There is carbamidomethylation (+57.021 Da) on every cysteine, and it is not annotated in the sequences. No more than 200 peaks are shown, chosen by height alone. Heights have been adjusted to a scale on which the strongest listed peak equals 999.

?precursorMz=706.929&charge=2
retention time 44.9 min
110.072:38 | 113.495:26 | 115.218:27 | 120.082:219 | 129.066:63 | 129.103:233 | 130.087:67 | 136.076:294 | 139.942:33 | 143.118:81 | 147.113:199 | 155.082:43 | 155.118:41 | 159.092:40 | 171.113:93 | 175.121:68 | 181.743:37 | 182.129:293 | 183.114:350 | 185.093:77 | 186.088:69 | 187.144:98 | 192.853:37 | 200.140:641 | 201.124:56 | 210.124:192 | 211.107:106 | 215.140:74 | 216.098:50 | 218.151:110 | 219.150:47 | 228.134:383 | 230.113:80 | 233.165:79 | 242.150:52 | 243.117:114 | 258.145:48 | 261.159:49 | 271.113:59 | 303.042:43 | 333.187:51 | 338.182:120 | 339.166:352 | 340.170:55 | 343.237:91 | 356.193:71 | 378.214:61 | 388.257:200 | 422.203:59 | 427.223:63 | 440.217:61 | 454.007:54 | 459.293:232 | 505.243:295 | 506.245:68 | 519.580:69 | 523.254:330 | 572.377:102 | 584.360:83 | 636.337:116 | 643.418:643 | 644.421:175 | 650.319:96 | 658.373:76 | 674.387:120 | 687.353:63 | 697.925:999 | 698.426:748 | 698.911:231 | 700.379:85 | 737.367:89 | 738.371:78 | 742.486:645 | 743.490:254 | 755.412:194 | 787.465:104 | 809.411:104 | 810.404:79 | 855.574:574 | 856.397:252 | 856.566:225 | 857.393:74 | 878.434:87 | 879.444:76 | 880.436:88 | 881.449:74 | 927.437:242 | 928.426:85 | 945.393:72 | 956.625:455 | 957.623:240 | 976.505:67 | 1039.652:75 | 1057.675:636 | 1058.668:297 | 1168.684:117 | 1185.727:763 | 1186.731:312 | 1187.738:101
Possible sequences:
1. QVQTTLVALAGLAK [0.99]
Modified residues: none | Source protein: Calponin-3 (CNN3, Q15417) | Location: 117-130 | Protein's organism: Homo sapiens
Peak labels: 129.066 -> internal AG, 129.103 -> y1-18, 130.087 -> y1-17, 143.118 -> internal VA-28, 147.113 -> y1, 171.113 -> internal VA, 187.144 -> internal TL-28, 200.140 -> a2, 201.124 -> y2-17, 210.124 -> b2-18, 211.107 -> b2-17, 215.140 -> internal TL, 218.151 -> y2, 228.134 -> b2, 230.113 -> internal QT, 242.150 -> internal LAG, 338.182 -> b3-18, 339.166 -> b3-17, 340.170 -> b3-17 iso1, 356.193 -> b3, 388.257 -> y4, 440.217 -> b4-17, 459.293 -> y5, 572.377 -> y6, 584.360 -> y12-18^2+, 643.418 -> y7, 644.421 -> y7 iso1, 697.925 -> parent-18^2+, 698.426 -> parent-18^2+ iso1, 742.486 -> y8, 743.490 -> y8 iso1, 855.574 -> y9, 956.625 -> y10, 957.623 -> y10 iso1, 1039.652 -> y11-18, 1057.675 -> y11, 1168.684 -> y12-17, 1185.727 -> y12, 1186.731 -> y12 iso1, 1187.738 -> y12 iso2

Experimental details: The sample was obtained from Homo sapiens. The fragments were produced by HCD.